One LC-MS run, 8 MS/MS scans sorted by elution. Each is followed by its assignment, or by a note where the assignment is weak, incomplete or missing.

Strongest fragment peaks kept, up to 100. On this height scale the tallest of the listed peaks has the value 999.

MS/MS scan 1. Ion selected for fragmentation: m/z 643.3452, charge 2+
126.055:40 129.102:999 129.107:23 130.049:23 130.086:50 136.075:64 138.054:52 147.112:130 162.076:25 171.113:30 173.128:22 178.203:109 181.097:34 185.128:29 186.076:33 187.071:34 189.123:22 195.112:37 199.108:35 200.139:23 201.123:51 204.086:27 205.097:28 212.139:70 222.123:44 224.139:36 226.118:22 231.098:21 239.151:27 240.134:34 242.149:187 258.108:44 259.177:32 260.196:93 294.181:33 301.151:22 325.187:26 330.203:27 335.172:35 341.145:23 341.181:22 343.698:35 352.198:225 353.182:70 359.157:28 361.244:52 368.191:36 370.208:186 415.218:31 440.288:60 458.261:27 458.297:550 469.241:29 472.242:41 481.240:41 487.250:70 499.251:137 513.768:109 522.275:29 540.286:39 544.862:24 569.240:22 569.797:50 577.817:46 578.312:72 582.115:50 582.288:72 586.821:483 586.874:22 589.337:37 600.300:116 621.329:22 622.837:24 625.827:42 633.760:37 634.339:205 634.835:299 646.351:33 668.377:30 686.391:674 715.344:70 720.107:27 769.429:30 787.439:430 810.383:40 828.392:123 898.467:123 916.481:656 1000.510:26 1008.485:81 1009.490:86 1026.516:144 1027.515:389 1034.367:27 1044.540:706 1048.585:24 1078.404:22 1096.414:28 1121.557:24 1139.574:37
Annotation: [(147.11, "y1 +K"), (260.20, "y2 +L"), (361.24, "y3 +T"), (458.30, "y4 +P"), (589.34, "y5 +M"), (686.39, "y6 +P"), (343.70, "y6²⁺"), (787.44, "y7 +T"), (916.48, "y8 +E"), (1044.54, "y9 +Q"), (586.82, "y10²⁺ +K"), (242.15, "b2 +[Acetyl]-AK"), (370.21, "b3 +Q"), (499.25, "b4 +E"), (600.30, "b5 +T"), (828.39, "b7 +PM"), (1139.57, "b10 +PTL"), (129.10, "y1-H2O"), (130.09, "y1-NH3"), (440.29, "y4-H2O"), (668.38, "y6-H2O"), (769.43, "y7-H2O"), (898.47, "y8-H2O"), (1027.52, "y9-NH3"), (513.77, "y9-H2O²⁺"), (577.82, "y10-H2O²⁺"), (578.31, "y10-NH3²⁺"), (224.14, "b2-H2O"), (352.20, "b3-H2O"), (353.18, "b3-NH3"), (481.24, "b4-H2O"), (582.29, "b5-H2O"), (810.38, "b7-H2O"), (1008.49, "b9-H2O"), (1121.56, "b10-H2O"), (634.34, "precursor-H2O²⁺"), (634.84, "precursor-NH3²⁺"), (171.11, "TP-CO internal"), (181.10, "TP-H2O internal"), (199.11, "TP internal"), (231.10, "ET internal"), (258.11, "QE internal"), (341.15, "QET-H2O internal"), (359.16, "QET internal"), (487.25, "KQET internal"), (540.29, "PMPTL internal"), (1009.49, "b9-H2O isotope")]
Sequence: [Acetyl]-AKQETPMPTLK
Estimated probability: 0.99
Monoisotopic mass: 1284.6748 Da
Mass error: +0.8 ppm
Share of listed intensity explained: 81%
Residues whose order the peaks leave open: none

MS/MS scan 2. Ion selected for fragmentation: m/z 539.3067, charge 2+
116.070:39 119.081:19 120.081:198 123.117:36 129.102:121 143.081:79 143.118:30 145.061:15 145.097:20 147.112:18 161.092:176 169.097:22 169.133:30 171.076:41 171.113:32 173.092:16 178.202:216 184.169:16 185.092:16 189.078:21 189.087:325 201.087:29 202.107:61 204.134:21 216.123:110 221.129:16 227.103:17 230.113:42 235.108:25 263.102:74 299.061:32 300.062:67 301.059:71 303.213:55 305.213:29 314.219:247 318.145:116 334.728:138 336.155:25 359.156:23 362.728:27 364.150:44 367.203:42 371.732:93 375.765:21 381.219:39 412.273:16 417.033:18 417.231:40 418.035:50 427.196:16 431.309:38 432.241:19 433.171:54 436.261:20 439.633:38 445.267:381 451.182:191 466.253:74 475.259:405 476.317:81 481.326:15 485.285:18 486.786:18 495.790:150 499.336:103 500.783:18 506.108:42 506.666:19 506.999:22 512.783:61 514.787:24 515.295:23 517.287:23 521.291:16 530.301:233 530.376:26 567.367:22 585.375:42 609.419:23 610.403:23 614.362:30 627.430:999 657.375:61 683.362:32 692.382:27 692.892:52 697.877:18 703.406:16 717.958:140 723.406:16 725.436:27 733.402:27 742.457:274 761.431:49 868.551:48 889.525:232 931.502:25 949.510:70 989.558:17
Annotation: [(147.11, "y1 +K"), (303.21, "y2 +R"), (431.31, "y3 +K"), (530.38, "y4 +V"), (627.43, "y5 +P"), (314.22, "y5²⁺"), (742.46, "y6 +D"), (371.73, "y6²⁺"), (889.53, "y7 +F"), (445.27, "y7²⁺"), (495.79, "y8²⁺ +T"), (189.09, "b2 +ST"), (336.16, "b3 +F"), (451.18, "b4 +D"), (931.50, "b8"), (466.25, "b8²⁺"), (129.10, "y1-H2O"), (610.40, "y5-NH3"), (725.44, "y6-NH3"), (362.73, "y6-H2O²⁺"), (436.26, "y7-H2O²⁺"), (486.79, "y8-H2O²⁺"), (171.08, "b2-H2O"), (318.15, "b3-H2O"), (433.17, "b4-H2O"), (161.09, "a2"), (530.30, "precursor-H2O²⁺"), (235.11, "FD-CO internal"), (263.10, "FD internal"), (364.15, "TFD internal"), (481.33, "PVKR internal"), (120.08, "imm F")]
Sequence: STFDPVKRK
Estimated probability: 0.99
Monoisotopic mass: 1076.5978 Da
Mass error: +0.9 ppm
Share of listed intensity explained: 58%
Residues whose order the peaks leave open: none

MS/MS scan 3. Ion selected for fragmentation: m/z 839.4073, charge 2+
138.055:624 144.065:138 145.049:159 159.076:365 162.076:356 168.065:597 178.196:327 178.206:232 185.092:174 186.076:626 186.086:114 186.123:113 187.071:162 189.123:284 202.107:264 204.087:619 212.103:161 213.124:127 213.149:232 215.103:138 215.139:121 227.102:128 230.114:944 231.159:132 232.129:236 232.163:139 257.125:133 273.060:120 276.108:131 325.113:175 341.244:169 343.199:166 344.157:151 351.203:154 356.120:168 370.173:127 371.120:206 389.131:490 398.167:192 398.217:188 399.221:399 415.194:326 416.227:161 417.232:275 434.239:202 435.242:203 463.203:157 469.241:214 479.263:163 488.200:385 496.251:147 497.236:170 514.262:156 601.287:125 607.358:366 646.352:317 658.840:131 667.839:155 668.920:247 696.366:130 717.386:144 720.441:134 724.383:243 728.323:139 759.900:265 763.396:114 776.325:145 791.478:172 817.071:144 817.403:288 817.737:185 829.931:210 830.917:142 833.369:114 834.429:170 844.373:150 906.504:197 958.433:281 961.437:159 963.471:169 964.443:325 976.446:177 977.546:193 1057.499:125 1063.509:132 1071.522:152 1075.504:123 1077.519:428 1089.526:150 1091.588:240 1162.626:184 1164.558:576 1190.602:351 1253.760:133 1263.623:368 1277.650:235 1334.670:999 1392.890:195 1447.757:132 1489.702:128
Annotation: [(189.12, "y2 +LG"), (964.44, "y10"), (1063.51, "y11 +V"), (1164.56, "y12 +T"), (1263.62, "y13 +V"), (1334.67, "y14 +A"), (667.84, "y14²⁺"), (159.08, "b2 +AS"), (230.11, "b3 +A"), (344.16, "b4 +N"), (415.19, "b5 +A"), (514.26, "b6 +V"), (1489.70, "b16"), (212.10, "b3-H2O"), (398.17, "b5-NH3"), (496.25, "b6-H2O"), (497.24, "b6-NH3"), (696.37, "b8-H2O"), (257.13, "ANA internal"), (389.13, "DDGT internal")]
Sequence: ASANAVTVKMGADDGTLG
Estimated probability: 0.90
Monoisotopic mass: 1676.8039 Da
Mass error: -2.3 ppm
Share of listed intensity explained: 27%
Residues whose order the peaks leave open: A1-S2, K9-T16, L17-G18

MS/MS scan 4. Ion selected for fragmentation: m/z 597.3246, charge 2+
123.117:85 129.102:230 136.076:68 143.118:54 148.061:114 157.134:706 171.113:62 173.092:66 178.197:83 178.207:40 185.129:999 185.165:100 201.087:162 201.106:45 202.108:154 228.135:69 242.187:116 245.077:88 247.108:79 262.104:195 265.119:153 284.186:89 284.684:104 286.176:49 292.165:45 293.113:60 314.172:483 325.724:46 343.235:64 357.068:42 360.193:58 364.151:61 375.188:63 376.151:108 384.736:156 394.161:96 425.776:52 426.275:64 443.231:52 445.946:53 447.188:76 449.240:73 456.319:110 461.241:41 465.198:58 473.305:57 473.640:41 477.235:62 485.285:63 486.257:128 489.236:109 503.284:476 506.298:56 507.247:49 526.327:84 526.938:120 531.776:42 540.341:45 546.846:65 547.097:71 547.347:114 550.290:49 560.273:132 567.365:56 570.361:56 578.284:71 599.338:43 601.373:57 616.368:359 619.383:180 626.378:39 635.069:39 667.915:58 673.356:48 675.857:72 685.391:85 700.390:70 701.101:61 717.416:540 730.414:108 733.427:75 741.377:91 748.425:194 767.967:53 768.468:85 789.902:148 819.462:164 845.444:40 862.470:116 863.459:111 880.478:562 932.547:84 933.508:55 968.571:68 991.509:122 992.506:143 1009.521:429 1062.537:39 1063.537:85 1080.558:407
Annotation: [(148.06, "y1 +E"), (262.10, "y2 +N"), (375.19, "y3 +I"), (503.28, "y4 +K"), (616.37, "y5 +I"), (717.42, "y6 +T"), (880.48, "y7 +Y"), (1009.52, "y8 +E"), (1080.56, "y9 +A"), (185.13, "b2 +IA"), (314.17, "b3 +E"), (477.24, "b4 +Y"), (578.28, "b5 +T"), (819.46, "b7 +IK"), (932.55, "b8 +I"), (245.08, "y2-NH3"), (486.26, "y4-NH3"), (599.34, "y5-NH3"), (700.39, "y6-NH3"), (862.47, "y7-H2O"), (863.46, "y7-NH3"), (991.51, "y8-H2O"), (1063.54, "y9-NH3"), (531.78, "y9-H2O²⁺"), (560.27, "b5-H2O"), (673.36, "b6-H2O"), (157.13, "a2"), (286.18, "a3"), (449.24, "a4"), (550.29, "a5"), (173.09, "AE-CO internal"), (201.09, "AE internal"), (228.14, "IN internal"), (242.19, "IK internal"), (247.11, "YT-H2O internal"), (265.12, "YT internal"), (293.11, "EY internal"), (343.24, "TIK internal"), (364.15, "AEY internal"), (376.15, "EYT-H2O internal"), (394.16, "EYT internal"), (456.32, "TIKI internal"), (465.20, "AEYT internal"), (506.30, "YTIK internal"), (507.25, "EYTI internal"), (136.08, "imm Y"), (992.51, "y8-H2O isotope")]
Sequence: IAEYTIKINE
Estimated probability: 0.99
Monoisotopic mass: 1192.6340 Da
Mass error: +0.6 ppm
Share of listed intensity explained: 67%
Residues whose order the peaks leave open: none

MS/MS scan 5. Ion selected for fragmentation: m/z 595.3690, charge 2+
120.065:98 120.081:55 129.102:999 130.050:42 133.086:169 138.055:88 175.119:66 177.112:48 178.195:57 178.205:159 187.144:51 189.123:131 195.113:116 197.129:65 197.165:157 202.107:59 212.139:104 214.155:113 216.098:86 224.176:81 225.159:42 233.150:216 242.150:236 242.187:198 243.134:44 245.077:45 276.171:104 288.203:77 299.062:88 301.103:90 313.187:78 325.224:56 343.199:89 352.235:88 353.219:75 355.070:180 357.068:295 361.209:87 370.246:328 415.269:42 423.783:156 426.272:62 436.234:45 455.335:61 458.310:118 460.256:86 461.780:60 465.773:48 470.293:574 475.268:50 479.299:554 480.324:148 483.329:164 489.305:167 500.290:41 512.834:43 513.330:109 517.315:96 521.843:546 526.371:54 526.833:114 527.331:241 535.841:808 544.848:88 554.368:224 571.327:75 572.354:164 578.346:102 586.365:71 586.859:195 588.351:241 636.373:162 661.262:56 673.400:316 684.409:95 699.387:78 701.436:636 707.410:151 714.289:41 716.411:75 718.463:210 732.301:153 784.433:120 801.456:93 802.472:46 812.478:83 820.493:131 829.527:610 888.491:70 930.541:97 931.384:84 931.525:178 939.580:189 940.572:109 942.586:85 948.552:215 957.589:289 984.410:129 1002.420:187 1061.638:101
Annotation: [(120.07, "y1 +T"), (233.15, "y2 +I"), (361.21, "y3 +Q"), (489.31, "y4 +K"), (636.37, "y5 +F"), (707.41, "y6 +A"), (820.49, "y7 +L"), (948.55, "y8 +Q"), (1061.64, "y9 +I"), (242.19, "b2 +KI"), (370.25, "b3 +Q"), (483.33, "b4 +L"), (554.37, "b5 +A"), (701.44, "b6 +F"), (829.53, "b7 +K"), (415.27, "b7²⁺"), (957.59, "b8 +Q"), (479.30, "b8²⁺"), (535.84, "b9²⁺ +I"), (343.20, "y3-H2O"), (930.54, "y8-H2O"), (931.53, "y8-NH3"), (465.77, "y8-H2O²⁺"), (224.18, "b2-H2O"), (225.16, "b2-NH3"), (352.24, "b3-H2O"), (353.22, "b3-NH3"), (684.41, "b6-NH3"), (939.58, "b8-H2O"), (940.57, "b8-NH3"), (470.29, "b8-H2O²⁺"), (526.83, "b9-H2O²⁺"), (527.33, "b9-NH3²⁺"), (455.34, "a4"), (526.37, "a5"), (586.37, "precursor-H2O²⁺"), (586.86, "precursor-NH3²⁺"), (214.16, "IQ-CO internal"), (242.15, "IQ internal"), (276.17, "FK internal"), (313.19, "QLA internal"), (426.27, "IQLA internal"), (460.26, "QLAF internal"), (475.27, "AFKQ internal"), (517.32, "FKQI internal"), (120.08, "imm F")]
Sequence: KIQLAFKQIT
Estimated probability: 0.99
Monoisotopic mass: 1188.7230 Da
Mass error: +0.3 ppm
Share of listed intensity explained: 55%
Residues whose order the peaks leave open: none

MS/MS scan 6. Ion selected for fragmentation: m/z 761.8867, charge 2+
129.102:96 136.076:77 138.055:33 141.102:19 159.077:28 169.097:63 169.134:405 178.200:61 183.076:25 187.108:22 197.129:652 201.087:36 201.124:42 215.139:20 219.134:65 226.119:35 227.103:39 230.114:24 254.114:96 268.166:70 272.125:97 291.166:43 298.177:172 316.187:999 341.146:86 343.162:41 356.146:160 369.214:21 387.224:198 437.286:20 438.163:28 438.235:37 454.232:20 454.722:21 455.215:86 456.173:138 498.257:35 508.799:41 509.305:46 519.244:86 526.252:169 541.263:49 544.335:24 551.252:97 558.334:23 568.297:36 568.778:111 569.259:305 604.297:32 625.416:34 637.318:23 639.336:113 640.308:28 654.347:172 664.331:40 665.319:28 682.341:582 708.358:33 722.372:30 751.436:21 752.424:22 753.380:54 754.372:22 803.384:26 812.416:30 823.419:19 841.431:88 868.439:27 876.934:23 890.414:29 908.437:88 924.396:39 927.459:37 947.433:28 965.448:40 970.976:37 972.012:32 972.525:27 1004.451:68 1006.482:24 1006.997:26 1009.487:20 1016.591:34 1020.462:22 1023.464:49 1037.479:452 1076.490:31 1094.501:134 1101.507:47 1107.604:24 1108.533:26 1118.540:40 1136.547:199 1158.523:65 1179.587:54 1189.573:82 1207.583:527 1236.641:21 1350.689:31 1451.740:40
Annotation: [(219.13, "y2 +VT"), (316.19, "y3 +P"), (387.22, "y4 +A"), (841.43, "y8"), (454.23, "b4"), (569.26, "b5 +D"), (682.34, "b6 +I"), (908.44, "b8 +PE"), (1037.48, "b9 +E"), (1136.55, "b10 +V"), (1207.58, "b11 +A"), (201.12, "y2-H2O"), (369.21, "y4-H2O"), (823.42, "y8-H2O"), (1179.59, "y11-H2O"), (551.25, "b5-H2O"), (664.33, "b6-H2O"), (665.32, "b6-NH3"), (1020.46, "b9-NH3"), (1118.54, "b10-H2O"), (1189.57, "b11-H2O"), (298.18, "a3"), (541.26, "a5"), (654.35, "a6"), (1009.49, "a9"), (753.38, "precursor-NH3²⁺"), (141.10, "AP-CO internal"), (169.10, "AP internal"), (169.13, "PV-CO internal"), (197.13, "PV internal"), (227.10, "PE internal"), (268.17, "VAP internal"), (341.15, "PDQ internal"), (356.15, "PEE internal"), (455.22, "DIPE internal"), (456.17, "PDQD internal"), (526.25, "PEEVA internal")]
Sequence: LPDQDIPEEVAPVT
Estimated probability: 0.98
Monoisotopic mass: 1521.7563 Da
Mass error: +1.7 ppm
Share of listed intensity explained: 71%
Residues whose order the peaks leave open: L1-Q4, P7-E8, V13-T14

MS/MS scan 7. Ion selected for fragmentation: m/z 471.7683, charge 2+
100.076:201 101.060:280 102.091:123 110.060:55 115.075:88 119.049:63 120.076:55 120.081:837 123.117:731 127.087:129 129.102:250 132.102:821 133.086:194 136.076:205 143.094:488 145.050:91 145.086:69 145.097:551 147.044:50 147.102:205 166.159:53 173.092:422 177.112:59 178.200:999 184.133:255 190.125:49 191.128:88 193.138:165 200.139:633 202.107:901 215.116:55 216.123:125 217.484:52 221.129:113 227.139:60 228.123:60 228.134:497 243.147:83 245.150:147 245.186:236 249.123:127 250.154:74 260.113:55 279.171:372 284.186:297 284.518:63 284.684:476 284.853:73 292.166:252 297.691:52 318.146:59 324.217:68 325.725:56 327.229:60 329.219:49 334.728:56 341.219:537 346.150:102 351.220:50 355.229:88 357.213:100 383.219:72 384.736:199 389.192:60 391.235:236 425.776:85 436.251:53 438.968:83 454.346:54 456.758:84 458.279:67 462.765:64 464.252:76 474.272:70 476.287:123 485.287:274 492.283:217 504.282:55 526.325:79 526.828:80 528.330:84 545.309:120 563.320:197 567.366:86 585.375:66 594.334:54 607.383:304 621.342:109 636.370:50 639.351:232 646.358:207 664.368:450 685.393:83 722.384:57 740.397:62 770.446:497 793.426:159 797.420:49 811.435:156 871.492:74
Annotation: [(132.10, "y1 +L"), (279.17, "y2 +F"), (607.38, "y5 +KVT"), (770.45, "y6 +Y"), (871.49, "y7 +T"), (436.25, "y7²⁺"), (173.09, "b2 +AT"), (464.25, "b4 +YK"), (563.32, "b5 +V"), (664.37, "b6 +T"), (811.44, "b7 +F"), (318.15, "b3-H2O"), (545.31, "b5-H2O"), (646.36, "b6-H2O"), (793.43, "b7-H2O"), (145.10, "a2"), (636.37, "a6"), (462.77, "precursor-H2O²⁺"), (329.22, "KVT internal"), (391.24, "YKV internal"), (476.29, "KVTF internal"), (492.28, "TYKV internal"), (120.08, "imm F"), (136.08, "imm Y")]
Sequence: ATYKVTFL
Estimated probability: 0.98
Monoisotopic mass: 941.5222 Da
Mass error: -0.2 ppm
Share of listed intensity explained: 34%
Residues whose order the peaks leave open: none

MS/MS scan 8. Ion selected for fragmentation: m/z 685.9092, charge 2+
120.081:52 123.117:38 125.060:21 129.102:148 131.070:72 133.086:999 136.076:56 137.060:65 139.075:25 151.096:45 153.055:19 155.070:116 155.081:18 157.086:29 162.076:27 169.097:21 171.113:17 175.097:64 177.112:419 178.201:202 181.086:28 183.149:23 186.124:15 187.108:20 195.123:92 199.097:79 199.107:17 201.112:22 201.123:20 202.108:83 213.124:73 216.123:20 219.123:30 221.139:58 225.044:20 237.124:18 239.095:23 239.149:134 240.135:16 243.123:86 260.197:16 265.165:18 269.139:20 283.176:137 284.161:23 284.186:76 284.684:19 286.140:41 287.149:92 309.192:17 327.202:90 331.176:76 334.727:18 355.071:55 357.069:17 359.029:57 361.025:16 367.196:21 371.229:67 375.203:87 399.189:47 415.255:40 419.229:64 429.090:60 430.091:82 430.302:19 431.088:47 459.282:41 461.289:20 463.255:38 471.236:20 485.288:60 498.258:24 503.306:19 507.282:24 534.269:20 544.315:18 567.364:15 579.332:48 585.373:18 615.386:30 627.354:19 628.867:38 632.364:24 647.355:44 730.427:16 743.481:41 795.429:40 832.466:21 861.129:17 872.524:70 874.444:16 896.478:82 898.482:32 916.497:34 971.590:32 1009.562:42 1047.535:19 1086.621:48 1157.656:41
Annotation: no ion series assigned
Sequence: unknown

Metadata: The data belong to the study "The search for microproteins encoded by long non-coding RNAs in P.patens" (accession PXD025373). Sample source (organism): Physcomitrium patens. Endogenous peptide extraction as described previously; LC-MS/MS on a Q Exactive HF. Recorded for this sample: material: gametophore; extract: endogenous peptides. The experiment did not involve protease digestion of the sample. Instrument: Q Exactive HF; fragmentation: HCD.